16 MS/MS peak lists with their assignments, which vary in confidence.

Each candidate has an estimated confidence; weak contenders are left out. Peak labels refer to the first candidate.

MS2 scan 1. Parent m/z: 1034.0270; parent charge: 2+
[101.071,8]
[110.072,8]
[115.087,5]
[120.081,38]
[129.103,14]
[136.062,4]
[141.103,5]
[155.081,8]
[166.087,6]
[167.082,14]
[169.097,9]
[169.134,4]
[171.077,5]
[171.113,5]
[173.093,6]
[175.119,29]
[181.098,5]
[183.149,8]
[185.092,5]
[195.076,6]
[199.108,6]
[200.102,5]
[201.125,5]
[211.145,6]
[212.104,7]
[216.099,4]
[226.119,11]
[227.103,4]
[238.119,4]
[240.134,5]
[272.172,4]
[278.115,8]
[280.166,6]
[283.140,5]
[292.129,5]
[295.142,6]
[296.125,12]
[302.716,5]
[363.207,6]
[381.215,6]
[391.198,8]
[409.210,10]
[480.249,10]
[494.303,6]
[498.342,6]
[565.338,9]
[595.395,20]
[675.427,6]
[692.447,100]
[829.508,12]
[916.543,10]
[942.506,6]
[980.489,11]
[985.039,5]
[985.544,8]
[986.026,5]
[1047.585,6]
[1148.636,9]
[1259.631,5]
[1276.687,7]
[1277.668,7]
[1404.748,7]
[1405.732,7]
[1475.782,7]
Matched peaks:
ion	m/z
y1 +R	175.119
y4 +PLL	498.342
y5 +P	595.395
y6 +P	692.447
y7 +H	829.508
y8 +S	916.543
y9 +M	1047.585
y10 +T	1148.636
y11 +Q	1276.687
y12 +Q	1404.748
y13 +A	1475.782
b2 +IS	201.125
y6-NH3	675.427
b3-H2O	280.166
b4-H3PO4	381.215
b5-H3PO4	494.303
b6-H3PO4	565.338
p-H3PO4++	985.039
int SP-H2O	167.082
int PL-CO	183.149
int SP	185.092
int AQ	200.102
int PL	211.145
imm Q	101.071
imm H	110.072
p-H3PO4++ iso1	985.544
Peptide candidates:
- ISPT[Phospho]LAQQTMSHPPPLLR (75%)
- IS[Phospho]PTLAQQTMSHPPPLLR (25%)
These differ only in where the modification sits.

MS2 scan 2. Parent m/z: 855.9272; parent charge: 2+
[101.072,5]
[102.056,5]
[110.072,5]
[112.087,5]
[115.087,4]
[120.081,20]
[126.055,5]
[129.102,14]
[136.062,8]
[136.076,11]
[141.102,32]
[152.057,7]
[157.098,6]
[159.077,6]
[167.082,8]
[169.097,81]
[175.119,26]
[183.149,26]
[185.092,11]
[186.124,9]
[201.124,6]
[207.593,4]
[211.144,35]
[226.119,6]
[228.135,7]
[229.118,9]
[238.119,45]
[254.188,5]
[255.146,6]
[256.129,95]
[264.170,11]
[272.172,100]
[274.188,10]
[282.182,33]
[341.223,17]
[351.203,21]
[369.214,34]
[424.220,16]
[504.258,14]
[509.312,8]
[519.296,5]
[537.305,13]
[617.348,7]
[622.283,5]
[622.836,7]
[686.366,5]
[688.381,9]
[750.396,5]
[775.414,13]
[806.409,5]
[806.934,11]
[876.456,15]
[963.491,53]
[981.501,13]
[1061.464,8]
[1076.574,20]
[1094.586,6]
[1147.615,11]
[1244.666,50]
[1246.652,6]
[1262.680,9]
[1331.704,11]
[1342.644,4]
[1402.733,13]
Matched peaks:
ion	m/z
y1 +R	175.119
y2 +P	272.172
y9	1061.464
y12 +PAI	1342.644
b2 +IP	211.144
b3 +A	282.182
b4 +S	369.214
b6 +PA	537.305
y2-NH3	255.146
y4-H3PO4	504.258
y6-H3PO4	688.381
y7-H3PO4	775.414
y8-H3PO4	876.456
y9-H3PO4	963.491
y10-H3PO4	1076.574
y11-H3PO4	1147.615
y12-H3PO4	1244.666
y12-H3PO4++	622.836
y13-H3PO4	1331.704
y14-H3PO4	1402.733
y15-H3PO4++	750.396
b3-H2O	264.170
b4-H2O	351.203
b6-H2O	519.296
a2	183.149
a3	254.188
a6	509.312
p-H3PO4++	806.934
int PA-CO	141.102
int SP-CO	157.098
int AS	159.077
int SP-H2O	167.082
int PA	169.097
int SP	185.092
int IS	201.124
int PAS-H2O	238.119
int PAS	256.129
int PASPA	424.220
imm R-NH3	112.087
imm Y	136.076
Peptide candidates:
- IPASPAISTSALYS[Phospho]PR (99%)
Theoretical neutral mass: 1709.8390 Da; Order not shown by the fragments: I1-P2, P5-A6, S8-S14

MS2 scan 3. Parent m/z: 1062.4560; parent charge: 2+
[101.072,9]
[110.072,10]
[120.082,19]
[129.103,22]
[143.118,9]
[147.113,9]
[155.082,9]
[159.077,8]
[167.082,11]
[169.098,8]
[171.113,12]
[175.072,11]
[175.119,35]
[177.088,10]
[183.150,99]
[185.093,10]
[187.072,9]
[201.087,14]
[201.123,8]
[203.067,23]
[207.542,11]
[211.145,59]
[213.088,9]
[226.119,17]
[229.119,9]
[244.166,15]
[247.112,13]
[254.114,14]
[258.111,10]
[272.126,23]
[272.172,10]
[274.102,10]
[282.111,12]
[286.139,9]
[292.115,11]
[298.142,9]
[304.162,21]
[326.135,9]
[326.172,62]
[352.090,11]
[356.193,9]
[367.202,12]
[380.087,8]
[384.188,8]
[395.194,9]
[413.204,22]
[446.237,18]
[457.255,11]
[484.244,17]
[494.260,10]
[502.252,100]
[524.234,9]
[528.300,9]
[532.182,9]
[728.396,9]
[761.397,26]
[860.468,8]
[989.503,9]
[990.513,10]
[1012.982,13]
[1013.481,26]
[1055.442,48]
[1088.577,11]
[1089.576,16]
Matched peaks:
ion	m/z
y1 +R	175.119
y2 +E	304.162
y9	1055.442
b3-H3PO4	258.111
p-H3PO4++	1013.481
imm H	110.072
Peptide candidates:
- S[Phospho]STASSLELIPESHEGDER (40%)
- SST[Phospho]ASSLELIPESHEGDER (10%)
- SSTAS[Phospho]SLELIPESHEGDER (5%)
- SSTASS[Phospho]LELIPESHEGDER (5%)
These differ only in where the modification sits.

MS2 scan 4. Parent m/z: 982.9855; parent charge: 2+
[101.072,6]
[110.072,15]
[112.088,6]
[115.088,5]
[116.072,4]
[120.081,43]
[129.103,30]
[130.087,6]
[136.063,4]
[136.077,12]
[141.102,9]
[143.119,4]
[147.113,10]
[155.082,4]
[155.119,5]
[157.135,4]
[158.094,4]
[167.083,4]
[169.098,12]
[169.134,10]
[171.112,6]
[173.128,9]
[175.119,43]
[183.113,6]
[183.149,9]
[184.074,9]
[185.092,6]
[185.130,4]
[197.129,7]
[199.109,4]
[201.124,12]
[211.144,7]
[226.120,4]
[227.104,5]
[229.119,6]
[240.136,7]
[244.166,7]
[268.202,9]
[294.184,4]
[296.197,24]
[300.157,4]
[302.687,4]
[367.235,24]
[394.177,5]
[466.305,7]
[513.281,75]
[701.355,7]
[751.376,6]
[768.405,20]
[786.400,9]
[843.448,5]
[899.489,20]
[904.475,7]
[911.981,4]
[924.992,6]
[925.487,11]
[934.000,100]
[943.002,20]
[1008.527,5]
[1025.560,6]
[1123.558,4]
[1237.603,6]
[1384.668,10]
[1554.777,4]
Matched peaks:
ion	m/z
y1 +R	175.119
y6	768.405
y8 +TR	1025.560
y8++	513.281
y11++ +FND	701.355
y13++ +AV	786.400
y15++ +LI	899.489
b3 +S[Phospho]LI	394.177
y1-NH3	158.094
y6-NH3	751.376
y8-NH3	1008.527
y9-NH3	1123.558
y10-NH3	1237.603
y11-NH3	1384.668
y13-NH3	1554.777
b2-H3PO4	183.113
b3-H3PO4	296.197
b4-H3PO4	367.235
b5-H3PO4	466.305
p-H3PO4++	934.000
int AV-CO	143.119
int IA-CO	157.135
int AV	171.112
int IA	185.130
imm R-NH3	112.088
imm F	120.081
imm Y	136.077
Peptide candidates:
- S[Phospho]LIAVFNDTRPYGYLR (99%)
Theoretical neutral mass: 1963.9557 Da; Order not shown by the fragments: A4-V5, F6-D8, T9-R10, P11-L15

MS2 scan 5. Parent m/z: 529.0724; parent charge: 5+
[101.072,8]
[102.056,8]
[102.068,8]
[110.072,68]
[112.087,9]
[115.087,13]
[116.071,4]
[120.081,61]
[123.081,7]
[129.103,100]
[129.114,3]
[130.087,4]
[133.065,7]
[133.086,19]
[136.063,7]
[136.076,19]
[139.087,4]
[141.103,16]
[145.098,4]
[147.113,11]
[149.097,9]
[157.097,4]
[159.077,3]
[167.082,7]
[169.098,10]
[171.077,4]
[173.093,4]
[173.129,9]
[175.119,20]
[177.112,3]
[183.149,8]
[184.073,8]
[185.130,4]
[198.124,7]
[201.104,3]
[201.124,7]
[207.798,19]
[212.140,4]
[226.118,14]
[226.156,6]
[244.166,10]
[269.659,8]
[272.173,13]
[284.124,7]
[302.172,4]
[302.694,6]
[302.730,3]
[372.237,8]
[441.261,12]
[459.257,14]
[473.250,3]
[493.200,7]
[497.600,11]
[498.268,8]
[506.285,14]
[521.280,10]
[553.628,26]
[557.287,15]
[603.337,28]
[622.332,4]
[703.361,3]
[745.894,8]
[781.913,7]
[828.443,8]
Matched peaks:
ion	m/z
y1 +R	175.119
y2 +P	272.173
y4 +PH	506.285
y5 +P	603.337
y5++	302.172
y7 +PQ	828.443
b3 +SRK	372.237
b4-H3PO4	441.261
b5-H3PO4++	269.659
int PQPPH	557.287
imm Q	101.072
imm H	110.072
imm R-NH3	112.087
imm R	129.114
Peptide candidates:
- SRKS[Phospho]PPSATSIAAIHTQPQPPHPR (65%)
- SRKSPPSATSIAAIHT[Phospho]QPQPPHPR (10%)
- S[Phospho]RKSPPSATSIAAIHTQPQPPHPR (5%)
These differ only in where the modification sits.

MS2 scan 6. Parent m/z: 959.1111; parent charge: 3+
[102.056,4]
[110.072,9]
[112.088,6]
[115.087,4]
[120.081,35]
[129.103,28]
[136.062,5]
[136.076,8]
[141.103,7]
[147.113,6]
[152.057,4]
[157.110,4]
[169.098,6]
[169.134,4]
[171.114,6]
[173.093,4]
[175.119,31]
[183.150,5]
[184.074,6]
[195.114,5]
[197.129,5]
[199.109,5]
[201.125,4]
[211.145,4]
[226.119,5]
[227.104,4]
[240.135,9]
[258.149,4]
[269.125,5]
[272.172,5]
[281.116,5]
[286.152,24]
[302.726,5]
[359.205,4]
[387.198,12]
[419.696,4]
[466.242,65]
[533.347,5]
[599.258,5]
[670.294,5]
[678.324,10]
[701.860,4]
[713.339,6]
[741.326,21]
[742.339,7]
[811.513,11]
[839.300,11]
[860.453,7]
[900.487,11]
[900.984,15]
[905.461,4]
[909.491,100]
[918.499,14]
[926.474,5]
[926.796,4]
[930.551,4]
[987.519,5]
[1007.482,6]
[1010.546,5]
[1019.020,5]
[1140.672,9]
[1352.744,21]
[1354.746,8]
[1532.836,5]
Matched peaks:
ion	m/z
y1 +R	175.119
y3 +PD	387.198
y8	987.519
y18++	1019.020
b9	839.300
y1-H2O	157.110
b7-H3PO4	599.258
b8-H3PO4	670.294
b9-H3PO4	741.326
b10-H3PO4++	419.696
b15-H3PO4++	701.860
b15-NH3++	742.339
imm E	102.056
imm R-NH3	112.088
Peptide candidates:
- DSGRGGS[Phospho]AAPPPLKEGEDSLQIM[Oxidation]VPDR (55%)
- DS[Phospho]GRGGSAAPPPLKEGEDSLQIM[Oxidation]VPDR (35%)
These differ only in where the modification sits.

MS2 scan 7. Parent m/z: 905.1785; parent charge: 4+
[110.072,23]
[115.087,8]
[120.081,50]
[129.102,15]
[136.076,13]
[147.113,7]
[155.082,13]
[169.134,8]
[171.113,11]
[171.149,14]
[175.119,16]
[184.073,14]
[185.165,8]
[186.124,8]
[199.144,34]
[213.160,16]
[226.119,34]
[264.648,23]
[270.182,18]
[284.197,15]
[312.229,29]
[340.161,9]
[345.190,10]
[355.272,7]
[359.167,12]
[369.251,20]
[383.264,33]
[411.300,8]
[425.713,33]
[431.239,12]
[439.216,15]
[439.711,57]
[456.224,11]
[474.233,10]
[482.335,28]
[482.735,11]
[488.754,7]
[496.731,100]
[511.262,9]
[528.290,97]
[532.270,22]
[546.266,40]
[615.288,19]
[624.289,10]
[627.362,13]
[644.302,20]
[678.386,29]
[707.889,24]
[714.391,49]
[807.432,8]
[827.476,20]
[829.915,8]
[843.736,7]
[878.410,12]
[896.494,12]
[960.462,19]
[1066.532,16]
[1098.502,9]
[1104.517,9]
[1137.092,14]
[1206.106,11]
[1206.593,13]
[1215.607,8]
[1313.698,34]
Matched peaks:
ion	m/z
y1 +R	175.119
y5	431.239
y6 +P	528.290
y6++	264.648
y7 +V	627.362
y8 +S	714.391
y9 +L	827.476
y13	1313.698
y21++	1137.092
b3 +DSR	359.167
b4 +P	456.224
b6 +TS	644.302
b8 +PH	878.410
b8++	439.711
b9++ +N	496.731
b10++ +V	546.266
y6-NH3	511.262
b12-H3PO4++	624.289
int PG	155.082
int PQ	226.119
int PQN	340.161
imm H	110.072
imm F	120.081
imm Y	136.076
Peptide candidates:
- DSRPTSPHNVSS[Phospho]PVTYRPMDPQNFLSVPGAAGR (75%)
- DSRPTSPHNVS[Phospho]SPVTYRPMDPQNFLSVPGAAGR (15%)
These differ only in where the modification sits.

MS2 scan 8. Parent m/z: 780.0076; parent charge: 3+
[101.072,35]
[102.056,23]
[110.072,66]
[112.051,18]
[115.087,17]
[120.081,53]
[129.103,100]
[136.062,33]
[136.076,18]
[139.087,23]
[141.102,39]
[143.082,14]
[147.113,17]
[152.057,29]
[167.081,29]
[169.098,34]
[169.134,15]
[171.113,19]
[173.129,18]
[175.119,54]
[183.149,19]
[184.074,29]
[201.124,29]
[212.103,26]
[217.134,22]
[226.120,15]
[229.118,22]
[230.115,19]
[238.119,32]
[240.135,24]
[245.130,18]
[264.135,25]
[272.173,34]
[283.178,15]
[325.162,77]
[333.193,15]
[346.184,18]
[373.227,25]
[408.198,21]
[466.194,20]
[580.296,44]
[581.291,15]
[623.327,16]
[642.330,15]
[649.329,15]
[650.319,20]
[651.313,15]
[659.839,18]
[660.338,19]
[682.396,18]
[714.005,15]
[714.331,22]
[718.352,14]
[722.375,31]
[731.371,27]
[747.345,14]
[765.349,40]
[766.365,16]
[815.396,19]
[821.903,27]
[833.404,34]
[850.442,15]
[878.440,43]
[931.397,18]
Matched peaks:
ion	m/z
y1 +R	175.119
y3 +NG	346.184
y5 +PH	580.296
y8++ +PSS[Phospho]	466.194
b2 +LD	229.118
b6	651.313
b7 +N	765.349
b8 +L	878.440
y6-H3PO4++	325.162
y8-H3PO4	833.404
a2	201.124
a8	850.442
p-H3PO4+++	747.345
imm H	110.072
Peptide candidates:
- LDLDGHNLPPS[Phospho]PAPSS[Phospho]PHNGR (80%)
- LDLDGHNLPPS[Phospho]PAPS[Phospho]SPHNGR (10%)
These differ only in where the modification sits.

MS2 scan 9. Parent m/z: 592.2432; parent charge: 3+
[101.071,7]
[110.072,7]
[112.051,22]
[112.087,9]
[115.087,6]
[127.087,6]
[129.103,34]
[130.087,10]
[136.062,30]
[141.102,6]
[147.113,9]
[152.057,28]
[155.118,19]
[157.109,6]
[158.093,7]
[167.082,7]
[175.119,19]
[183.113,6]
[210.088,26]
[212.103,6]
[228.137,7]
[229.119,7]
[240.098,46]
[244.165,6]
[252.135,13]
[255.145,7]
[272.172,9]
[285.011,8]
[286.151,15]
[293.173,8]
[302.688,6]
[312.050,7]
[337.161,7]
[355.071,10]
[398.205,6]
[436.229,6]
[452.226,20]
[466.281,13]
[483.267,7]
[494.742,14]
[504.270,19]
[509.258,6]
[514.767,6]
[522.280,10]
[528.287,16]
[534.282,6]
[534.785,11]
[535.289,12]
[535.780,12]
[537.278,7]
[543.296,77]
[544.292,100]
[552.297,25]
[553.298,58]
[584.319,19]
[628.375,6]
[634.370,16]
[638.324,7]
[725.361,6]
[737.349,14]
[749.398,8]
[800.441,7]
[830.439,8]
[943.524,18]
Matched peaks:
ion	m/z
y1 +R	175.119
y4 +GGF	436.229
y5 +T	537.278
y6 +T	638.324
y7 +S	725.361
y1-H2O	157.109
y1-NH3	158.093
b5-H3PO4	483.267
imm Q	101.071
imm R-NH3	112.087
Peptide candidates:
- RAS[Phospho]SVSSQS[Phospho]STTGGFR (20%)
- RAS[Phospho]SVS[Phospho]SQSSTTGGFR (15%)
- RAS[Phospho]SVSS[Phospho]QSSTTGGFR (15%)
- RASS[Phospho]VSSQS[Phospho]STTGGFR (10%)
These differ only in where the modification sits.

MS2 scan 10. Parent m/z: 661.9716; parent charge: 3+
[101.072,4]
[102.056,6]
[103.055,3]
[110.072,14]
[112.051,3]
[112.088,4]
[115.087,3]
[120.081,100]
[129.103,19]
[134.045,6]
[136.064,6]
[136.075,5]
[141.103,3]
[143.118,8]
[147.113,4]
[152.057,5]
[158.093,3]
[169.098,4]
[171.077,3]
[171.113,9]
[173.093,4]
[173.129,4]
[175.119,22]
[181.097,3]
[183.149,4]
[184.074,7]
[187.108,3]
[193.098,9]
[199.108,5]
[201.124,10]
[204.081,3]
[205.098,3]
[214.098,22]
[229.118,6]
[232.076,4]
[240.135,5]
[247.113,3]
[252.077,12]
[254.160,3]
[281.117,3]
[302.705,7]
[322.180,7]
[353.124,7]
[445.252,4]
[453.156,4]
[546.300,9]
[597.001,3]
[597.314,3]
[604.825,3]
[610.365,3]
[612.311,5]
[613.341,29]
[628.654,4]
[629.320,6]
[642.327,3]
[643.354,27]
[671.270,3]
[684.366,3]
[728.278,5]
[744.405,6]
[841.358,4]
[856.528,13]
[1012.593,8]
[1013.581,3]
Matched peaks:
ion	m/z
y1 +R	175.119
y4 +GVN	445.252
y5 +T	546.300
y6 +P	643.354
y6++	322.180
y7 +T	744.405
y1-NH3	158.093
b4-H3PO4	453.156
b7-H3PO4	728.278
int GL-CO	143.118
int GL	171.113
int SL-CO	173.129
int TP-H2O	181.097
int TP	199.108
int SL	201.124
imm H	110.072
imm R-NH3	112.088
imm F	120.081
Peptide candidates:
- DS[Phospho]MHFAGLTSLTPTGVNR (55%)
- DSMHFAGLTS[Phospho]LTPTGVNR (20%)
- DSMHFAGLT[Phospho]SLTPTGVNR (15%)
These differ only in where the modification sits.

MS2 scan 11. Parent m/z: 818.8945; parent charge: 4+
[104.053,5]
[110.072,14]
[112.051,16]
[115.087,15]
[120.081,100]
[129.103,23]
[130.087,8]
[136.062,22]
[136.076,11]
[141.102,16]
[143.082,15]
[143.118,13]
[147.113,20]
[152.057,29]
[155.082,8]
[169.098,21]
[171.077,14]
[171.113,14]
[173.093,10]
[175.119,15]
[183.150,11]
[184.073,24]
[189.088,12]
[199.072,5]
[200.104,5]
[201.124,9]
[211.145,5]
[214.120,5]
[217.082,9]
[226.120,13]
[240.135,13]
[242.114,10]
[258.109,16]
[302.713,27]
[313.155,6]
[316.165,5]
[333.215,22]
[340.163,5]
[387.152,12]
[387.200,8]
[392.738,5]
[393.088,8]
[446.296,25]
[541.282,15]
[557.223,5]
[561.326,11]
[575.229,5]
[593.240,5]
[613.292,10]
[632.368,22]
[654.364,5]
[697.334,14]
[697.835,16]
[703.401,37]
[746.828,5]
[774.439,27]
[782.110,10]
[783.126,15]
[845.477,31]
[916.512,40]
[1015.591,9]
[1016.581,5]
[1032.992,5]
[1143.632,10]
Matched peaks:
ion	m/z
y1 +K	147.113
y3 +SV	333.215
y4 +L	446.296
y5 +D	561.326
y6 +A	632.368
y7 +A	703.401
y8 +A	774.439
y9 +A	845.477
y10 +A	916.512
y11 +V	1015.591
y13 +GA	1143.632
b2 +ST	189.088
b6	593.240
y1-H2O	129.103
y1-NH3	130.087
b2-H2O	171.077
b3-H2O	258.109
b4-H2O	387.152
b6-H2O	575.229
int AA-CO	115.087
int PA-CO	141.102
int AA	143.082
int AV-CO	143.118
int AT-H2O	155.082
int PA	169.098
int AV	171.113
int AT	173.093
int SE-H2O	199.072
int AAG	200.104
int LS	201.124
int AAA	214.120
int SE	217.082
int PAF	316.165
imm F	120.081
Peptide candidates:
- STSESTPTPTT[Phospho]PAFAATATSAAGAVAAAAADLSVK (30%)
- STSESTPT[Phospho]PTTPAFAATATSAAGAVAAAAADLSVK (30%)
- STSESTPTPT[Phospho]TPAFAATATSAAGAVAAAAADLSVK (10%)
These differ only in where the modification sits.

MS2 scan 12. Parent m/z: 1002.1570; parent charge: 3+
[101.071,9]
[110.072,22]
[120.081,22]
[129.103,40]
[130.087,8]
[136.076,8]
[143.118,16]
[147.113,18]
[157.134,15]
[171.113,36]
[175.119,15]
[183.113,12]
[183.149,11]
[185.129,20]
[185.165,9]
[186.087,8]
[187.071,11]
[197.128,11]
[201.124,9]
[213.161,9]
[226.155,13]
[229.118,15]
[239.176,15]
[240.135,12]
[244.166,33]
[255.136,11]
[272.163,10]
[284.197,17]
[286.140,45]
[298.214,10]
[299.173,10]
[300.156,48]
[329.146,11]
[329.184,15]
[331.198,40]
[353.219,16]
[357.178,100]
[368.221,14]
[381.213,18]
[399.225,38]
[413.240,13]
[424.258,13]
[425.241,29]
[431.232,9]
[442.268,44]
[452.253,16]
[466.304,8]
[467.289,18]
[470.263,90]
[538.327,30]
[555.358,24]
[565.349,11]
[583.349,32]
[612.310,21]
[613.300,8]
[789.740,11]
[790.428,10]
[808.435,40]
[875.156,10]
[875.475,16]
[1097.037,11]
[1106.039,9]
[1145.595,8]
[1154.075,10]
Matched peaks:
ion	m/z
y1 +K	147.113
y2 +P	244.166
y3 +S	331.198
y6 +GSH	612.310
y8 +PV	808.435
b2 +LG	171.113
b3 +L	284.197
b4 +D	399.225
b5 +A	470.263
b6 +I	583.349
y1-H2O	129.103
y1-NH3	130.087
y2-H2O	226.155
y8-H2O	790.428
y23-H3PO4++	1106.039
b4-H2O	381.213
b5-H2O	452.253
a2	143.118
a5	442.268
int TAV	272.163
int GLD	286.140
int AIL	298.214
int LGQ	299.173
int LDA	300.156
int GLDA	357.178
int LDAI	413.240
imm Q	101.071
imm H	110.072
Peptide candidates:
- LGLDAILGQSSTAVSNTDGKTS[Phospho]PVGSHSPK (70%)
- LGLDAILGQSSTAVSNTDGKT[Phospho]SPVGSHSPK (10%)
These differ only in where the modification sits.

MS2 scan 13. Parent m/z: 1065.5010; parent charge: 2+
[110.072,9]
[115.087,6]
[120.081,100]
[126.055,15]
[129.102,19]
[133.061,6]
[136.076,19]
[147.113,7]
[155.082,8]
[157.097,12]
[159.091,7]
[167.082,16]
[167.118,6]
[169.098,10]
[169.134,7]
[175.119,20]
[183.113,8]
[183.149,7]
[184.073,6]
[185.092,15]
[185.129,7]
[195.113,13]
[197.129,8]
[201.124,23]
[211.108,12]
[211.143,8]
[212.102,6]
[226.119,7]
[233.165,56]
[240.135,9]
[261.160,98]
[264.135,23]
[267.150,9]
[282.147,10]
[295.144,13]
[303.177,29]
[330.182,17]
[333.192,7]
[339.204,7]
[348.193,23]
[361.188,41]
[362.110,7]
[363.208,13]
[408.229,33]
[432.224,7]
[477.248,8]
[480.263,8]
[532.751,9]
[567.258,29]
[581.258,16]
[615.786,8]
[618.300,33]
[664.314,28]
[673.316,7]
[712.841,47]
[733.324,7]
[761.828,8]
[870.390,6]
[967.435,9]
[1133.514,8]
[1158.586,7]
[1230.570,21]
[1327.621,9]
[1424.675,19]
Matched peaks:
ion	m/z
y1 +R	175.119
y2 +Q	303.177
y3 +E	432.224
y4 +W	618.300
y5 +D	733.324
y6 +H	870.390
y7 +P	967.435
y8++ +P	532.751
y12++	761.828
b2 +LF	261.160
b3 +F	408.229
y9-H3PO4	1133.514
y9-H3PO4++	567.258
y10-H3PO4	1230.570
y10-H3PO4++	615.786
y11-H3PO4	1327.621
y11-H3PO4++	664.314
y12-H3PO4	1424.675
y12-H3PO4++	712.841
a2	233.165
int SP-CO	157.097
int SP-H2O	167.082
int PP-CO	167.118
int IS-H2O	183.113
int SP	185.092
int PP	195.113
int IS	201.124
int SPP-H2O	264.135
int FF-CO	267.150
int SPP	282.147
int FF	295.144
int FIS-H2O	330.182
int FIS	348.193
int PPS[Phospho]	362.110
imm H	110.072
imm F	120.081
imm W	159.091
Peptide candidates:
- LFFISPPPS[Phospho]PPHDWEQR (99%)
Theoretical neutral mass: 2128.9772 Da; Order not shown by the fragments: L1-F2, I4-S5, P6-S9

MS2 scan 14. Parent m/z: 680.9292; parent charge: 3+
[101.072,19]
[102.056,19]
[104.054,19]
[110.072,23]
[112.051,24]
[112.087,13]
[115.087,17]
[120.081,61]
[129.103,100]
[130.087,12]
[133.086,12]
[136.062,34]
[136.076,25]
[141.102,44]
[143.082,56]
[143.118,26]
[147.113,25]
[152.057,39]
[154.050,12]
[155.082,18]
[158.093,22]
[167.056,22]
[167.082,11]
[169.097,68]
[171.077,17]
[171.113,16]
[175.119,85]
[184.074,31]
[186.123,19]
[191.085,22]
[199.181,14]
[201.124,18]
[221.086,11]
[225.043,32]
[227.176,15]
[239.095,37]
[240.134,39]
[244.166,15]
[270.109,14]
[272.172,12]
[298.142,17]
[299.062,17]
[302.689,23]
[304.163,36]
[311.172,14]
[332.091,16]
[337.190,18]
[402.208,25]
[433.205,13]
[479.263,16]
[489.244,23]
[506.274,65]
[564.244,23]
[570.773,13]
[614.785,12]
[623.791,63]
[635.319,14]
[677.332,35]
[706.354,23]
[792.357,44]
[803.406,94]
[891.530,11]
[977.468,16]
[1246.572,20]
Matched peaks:
ion	m/z
y1 +R	175.119
y2 +E	304.163
y3 +E	433.205
y4 +M	564.244
y5 +L	677.332
y6 +D	792.357
y8 +GK	977.468
y8++	489.244
y11 +PGD	1246.572
y11++	623.791
y1-NH3	158.093
y11-H2O++	614.785
a2	191.085
int PGD	270.109
imm E	102.056
imm M	104.054
imm R-NH3	112.087
imm F	120.081
Peptide candidates:
- SMS[Phospho]M[Oxidation]DFPGDGKDLMEER (50%)
- S[Phospho]MSM[Oxidation]DFPGDGKDLMEER (40%)
- SM[Oxidation]S[Phospho]MDFPGDGKDLMEER (10%)
These differ only in where the modification sits.

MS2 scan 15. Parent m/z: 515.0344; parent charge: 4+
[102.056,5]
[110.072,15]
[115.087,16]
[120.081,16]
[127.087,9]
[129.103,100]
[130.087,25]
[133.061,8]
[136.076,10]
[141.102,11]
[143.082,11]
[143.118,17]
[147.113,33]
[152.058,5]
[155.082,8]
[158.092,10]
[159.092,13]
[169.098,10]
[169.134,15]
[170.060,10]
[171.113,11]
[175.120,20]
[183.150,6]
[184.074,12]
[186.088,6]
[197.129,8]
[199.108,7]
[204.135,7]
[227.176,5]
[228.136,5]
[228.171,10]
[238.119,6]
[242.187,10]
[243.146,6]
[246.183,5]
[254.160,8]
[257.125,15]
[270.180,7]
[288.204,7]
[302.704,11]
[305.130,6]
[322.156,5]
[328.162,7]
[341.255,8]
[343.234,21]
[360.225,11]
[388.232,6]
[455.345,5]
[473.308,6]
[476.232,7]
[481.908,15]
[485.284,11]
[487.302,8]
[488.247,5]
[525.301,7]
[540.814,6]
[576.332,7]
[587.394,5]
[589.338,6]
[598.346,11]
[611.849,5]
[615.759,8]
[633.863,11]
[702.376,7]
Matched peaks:
ion	m/z
y1 +K	147.113
y2 +V	246.183
y3 +P	343.234
b2 +VK	228.171
b3 +I	341.255
b5++ +PT	270.180
y1-H2O	129.103
y1-NH3	130.087
y12-H3PO4++	598.346
y13-H3PO4++	633.863
Peptide candidates:
- VKIPTGPAATSRPVS[Phospho]TAPVK (30%)
- VKIPTGPAATS[Phospho]RPVSTAPVK (25%)
- VKIPTGPAATSRPVST[Phospho]APVK (20%)
- VKIPTGPAAT[Phospho]SRPVSTAPVK (15%)
These differ only in where the modification sits.

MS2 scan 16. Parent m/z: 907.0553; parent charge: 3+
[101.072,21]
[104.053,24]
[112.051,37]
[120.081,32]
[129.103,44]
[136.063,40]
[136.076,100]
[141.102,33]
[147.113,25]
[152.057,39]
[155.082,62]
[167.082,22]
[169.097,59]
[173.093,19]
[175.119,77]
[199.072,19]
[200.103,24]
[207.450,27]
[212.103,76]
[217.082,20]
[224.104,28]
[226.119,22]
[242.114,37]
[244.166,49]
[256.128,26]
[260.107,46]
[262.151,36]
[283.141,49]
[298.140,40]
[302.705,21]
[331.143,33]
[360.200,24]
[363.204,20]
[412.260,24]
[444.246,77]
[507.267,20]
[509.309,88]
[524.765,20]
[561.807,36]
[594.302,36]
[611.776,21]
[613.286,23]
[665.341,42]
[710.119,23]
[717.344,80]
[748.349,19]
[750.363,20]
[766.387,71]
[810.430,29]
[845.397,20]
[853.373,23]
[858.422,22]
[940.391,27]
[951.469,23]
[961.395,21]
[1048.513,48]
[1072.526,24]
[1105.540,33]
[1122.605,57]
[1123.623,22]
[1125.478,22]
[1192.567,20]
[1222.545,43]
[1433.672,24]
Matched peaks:
ion	m/z
y1 +R	175.119
y3 +GQ	360.200
y4 +F	507.267
y5 +S	594.302
y6 +A	665.341
y7 +T	766.387
y9 +GQ	951.469
y10 +P	1048.513
y10++	524.765
y11 +G	1105.540
y12 +S	1192.567
y15 +PGS	1433.672
y15++	717.344
b2 +AQ	200.103
b11-H3PO4	961.395
int GGP	212.103
int PGS-H2O	224.104
int PGS	242.114
int PGQ	283.141
imm Q	101.072
imm F	120.081
Peptide candidates:
- AQGSGS[Phospho]S[Phospho]LGGPGGLPGSSGPGQTASFGQR (30%)
- AQGS[Phospho]GSS[Phospho]LGGPGGLPGSSGPGQTASFGQR (30%)
- AQGS[Phospho]GS[Phospho]SLGGPGGLPGSSGPGQTASFGQR (25%)
These differ only in where the modification sits.

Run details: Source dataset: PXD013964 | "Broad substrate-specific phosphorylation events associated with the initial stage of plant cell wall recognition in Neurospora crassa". The sample derives from Neurospora crassa. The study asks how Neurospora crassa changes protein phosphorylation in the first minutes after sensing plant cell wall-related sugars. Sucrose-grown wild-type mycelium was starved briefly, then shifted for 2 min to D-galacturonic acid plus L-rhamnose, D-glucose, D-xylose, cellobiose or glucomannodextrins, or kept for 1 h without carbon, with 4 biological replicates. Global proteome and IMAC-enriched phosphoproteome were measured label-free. Digestion enzyme: trypsin. Note that the instrument was Q Exactive.